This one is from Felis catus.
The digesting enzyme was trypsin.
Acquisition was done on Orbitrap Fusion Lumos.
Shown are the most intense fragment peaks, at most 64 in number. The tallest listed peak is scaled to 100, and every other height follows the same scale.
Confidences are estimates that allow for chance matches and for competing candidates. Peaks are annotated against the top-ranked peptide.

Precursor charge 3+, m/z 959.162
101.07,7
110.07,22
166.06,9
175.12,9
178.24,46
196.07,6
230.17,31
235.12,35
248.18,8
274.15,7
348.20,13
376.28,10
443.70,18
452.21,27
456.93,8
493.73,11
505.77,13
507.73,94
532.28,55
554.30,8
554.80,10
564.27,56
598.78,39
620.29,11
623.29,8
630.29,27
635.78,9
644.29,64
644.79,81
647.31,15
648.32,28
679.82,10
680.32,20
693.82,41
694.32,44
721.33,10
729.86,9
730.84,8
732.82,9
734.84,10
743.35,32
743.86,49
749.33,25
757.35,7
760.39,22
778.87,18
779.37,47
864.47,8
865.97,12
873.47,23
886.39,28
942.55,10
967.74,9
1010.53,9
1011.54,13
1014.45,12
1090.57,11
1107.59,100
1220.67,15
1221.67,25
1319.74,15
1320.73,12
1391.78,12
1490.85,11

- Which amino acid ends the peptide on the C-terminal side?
  Arginine, symbol R.

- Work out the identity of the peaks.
  1107.59 is y11; 507.73 is b6^2; 644.79 is b8^2 13C; 644.29 is b8^2; 564.27 is b7^2; 532.28 is y6; 743.86 is b10^2 13C; 694.32 is b9^2 13C; 693.82 is b9^2; 235.12 is PH internal; 743.35 is b10^2; 230.17 is intact tag; 886.39 is b5; 630.29 is y7-NH3; 749.33 is b4; 873.47 is y9; 110.07 is immonium H; 760.39 is y8; 778.87 is b11^2; 443.70 is b5^2; 647.31 is y7; 1220.67 is y12; 1319.74 is y13; 348.20 is LPH internal; 505.77 is y10^2; 1014.45 is b6; 865.97 is y17-H2O^2; 620.29 is b3; 1090.57 is y11-NH3; 554.80 is y11^2 13C; 721.33 is a4; 734.84 is b10-NH3^2; 635.78 is b8-NH3^2; 1010.53 is y10; 175.12 is y1; 554.30 is y11^2; 101.07 is immonium Q

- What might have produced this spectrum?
  (tmt)-TC(cam)EEHQLC(cam)VVAVLPHILDTGAAGR (confidence 99%)